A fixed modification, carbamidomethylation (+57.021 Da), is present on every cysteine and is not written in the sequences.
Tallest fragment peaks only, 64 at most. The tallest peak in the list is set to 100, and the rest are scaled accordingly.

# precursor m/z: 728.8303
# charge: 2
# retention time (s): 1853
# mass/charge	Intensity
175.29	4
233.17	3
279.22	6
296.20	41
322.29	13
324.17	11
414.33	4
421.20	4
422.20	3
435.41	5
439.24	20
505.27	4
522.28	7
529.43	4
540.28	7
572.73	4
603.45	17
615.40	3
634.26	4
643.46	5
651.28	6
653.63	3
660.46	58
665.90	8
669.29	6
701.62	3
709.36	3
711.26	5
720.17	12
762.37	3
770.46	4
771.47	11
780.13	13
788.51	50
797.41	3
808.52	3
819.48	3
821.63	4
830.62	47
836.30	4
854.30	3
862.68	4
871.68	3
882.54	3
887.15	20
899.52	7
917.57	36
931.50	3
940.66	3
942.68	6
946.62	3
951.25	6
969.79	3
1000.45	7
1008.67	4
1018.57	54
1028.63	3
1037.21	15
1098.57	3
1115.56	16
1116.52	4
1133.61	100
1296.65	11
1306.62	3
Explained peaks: {"y1+": 175.29, "y2+": 322.29, "y3+": 435.41, "y5+": 603.45, "y6+": 660.46, "y7+": 788.51, "y8+": 917.57, "y9+": 1018.57, "y10+": 1133.61, "y11+": 1296.65, "b2+": 324.17, "b3+": 439.24, "b4+": 540.28, "b5+": 669.29, "b6+": 797.41, "b7+": 854.30, "y6-NH3+": 643.46, "y7-H2O+": 770.46, "y7-NH3+": 771.47, "y8-H2O+": 899.52, "y10-H2O+": 1115.56, "b3-H2O+": 421.20, "b4-H2O+": 522.28, "b5-H2O+": 651.28, "b7-H2O+": 836.30, "a2+": 296.20, "parent-H2O++": 720.17}
Proposed peptides: {"CYDTEQGPAIFR": "99%"}
Modifications: only the fixed ones
Elemental formula: C63H93N17O21S
Error: +0.5 ppm
Bonds covered: 10 of 11
Precursor neutral mass: 1455.646 Da
Stretches of unproven order: P8-A9

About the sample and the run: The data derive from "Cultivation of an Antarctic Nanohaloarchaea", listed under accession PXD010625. The enzyme used for digestion was trypsin. MS/MS acquired on Orbitrap Fusion Lumos. Fragment tolerance: 0.5 m/z.